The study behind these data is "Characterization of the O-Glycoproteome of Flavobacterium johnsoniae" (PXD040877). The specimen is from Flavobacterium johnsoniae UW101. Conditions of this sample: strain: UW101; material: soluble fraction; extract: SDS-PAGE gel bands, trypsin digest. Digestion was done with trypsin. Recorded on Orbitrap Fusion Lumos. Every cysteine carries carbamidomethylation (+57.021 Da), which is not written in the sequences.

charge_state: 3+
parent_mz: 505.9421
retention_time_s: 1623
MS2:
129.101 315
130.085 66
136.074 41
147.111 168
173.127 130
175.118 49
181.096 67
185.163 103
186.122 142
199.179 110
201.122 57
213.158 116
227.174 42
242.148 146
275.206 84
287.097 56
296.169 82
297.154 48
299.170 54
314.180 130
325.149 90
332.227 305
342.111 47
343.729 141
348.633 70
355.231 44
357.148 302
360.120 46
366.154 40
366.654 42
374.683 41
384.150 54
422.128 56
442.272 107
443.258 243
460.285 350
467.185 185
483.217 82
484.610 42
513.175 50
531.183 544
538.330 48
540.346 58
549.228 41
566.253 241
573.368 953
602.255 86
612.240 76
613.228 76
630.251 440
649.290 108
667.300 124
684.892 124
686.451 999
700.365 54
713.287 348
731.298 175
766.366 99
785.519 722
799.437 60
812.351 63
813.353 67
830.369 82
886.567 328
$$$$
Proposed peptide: M(+15.99)PDGNVTVILQGKK, probability 0.99
Mods: oxidation on M1; Bond coverage: 11 of 13; From protein: Lon protease (lon, A5FG89); Position in protein: 116-129; Neutral mass: 1514.804 Da
Marked peaks: y1-H2O at 129.101, y1-NH3 at 130.085, y1 at 147.111, internal VT-CO at 173.127, b2-CH4SO at 181.096, internal VI-CO at 185.163, internal GK at 186.122, internal IL-CO at 199.179, internal VT at 201.122, internal VI at 213.158, internal IL at 227.174, internal LQ at 242.148, y2 at 275.206, internal DGN at 287.097, internal LQG at 299.170, internal QGK at 314.180, y3 at 332.227, b3-H2O at 342.111, y6^2+ at 343.729, internal ILQ at 355.231, b3 at 360.120, internal PDGN at 384.150, y4-H2O at 442.272, y4-NH3 at 443.258, y4 at 460.285, b5-CH4SO at 467.185, internal PDGNV at 483.217, precursor-CH4SO^3+ at 484.610, b5-H2O at 513.175, b5 at 531.183, b6-CH4SO at 566.253, y5 at 573.368, a6 at 602.255, b6-H2O at 612.240, b6-NH3 at 613.228, b6 at 630.251, b7-CH4SO at 667.300, y13^2+ at 684.892, y6 at 686.451, b7-H2O at 713.287, b7 at 731.298, b8-CH4SO at 766.366, y7 at 785.519, b8-H2O at 812.351, b8 at 830.369, y8 at 886.567